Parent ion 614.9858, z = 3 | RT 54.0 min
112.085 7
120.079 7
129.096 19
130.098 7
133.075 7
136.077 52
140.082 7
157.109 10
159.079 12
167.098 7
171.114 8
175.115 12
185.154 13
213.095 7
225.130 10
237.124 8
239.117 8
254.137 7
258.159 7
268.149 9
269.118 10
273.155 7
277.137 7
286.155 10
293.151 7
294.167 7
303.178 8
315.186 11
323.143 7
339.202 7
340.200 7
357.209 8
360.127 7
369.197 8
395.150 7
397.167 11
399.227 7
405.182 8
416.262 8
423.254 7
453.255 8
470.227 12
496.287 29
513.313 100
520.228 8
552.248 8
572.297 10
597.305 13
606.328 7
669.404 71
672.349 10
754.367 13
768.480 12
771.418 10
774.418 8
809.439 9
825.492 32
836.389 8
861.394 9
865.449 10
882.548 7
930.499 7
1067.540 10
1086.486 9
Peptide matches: {"M[Oxidation]EKFTTYTGVGVPLQR": "high"}
Mods: oxidation on M1; Molecular formula: C82H131N21O25S; Calculated monoisotopic mass: 1841.9346 Da; Mass error: +0.5 ppm; Intensity explained: 45%; Protein's organism: Corynebacterium glutamicum; Residues whose order the peaks leave open: M1-K3, T5-T8, G11-V12, Q15-R16
Peaks accounted for: 120.079 [immonium F] | 136.077 [immonium Y] | 157.109 [y1-H2O] | 286.155 [y2-NH3] | 303.178 [y2] | 339.202 [internal PLQ] | 405.182 [b3] | 416.262 [y3] | 496.287 [y4-NH3] | 513.313 [y4] | 552.248 [b4] | 669.404 [y6] | 768.480 [y7] | 825.492 [y8]

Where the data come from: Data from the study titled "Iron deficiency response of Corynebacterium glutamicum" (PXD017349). The sample comes from Corynebacterium glutamicum ATCC 13032. The proteins had been digested by trypsin. Note that the instrument was TripleTOF 6600.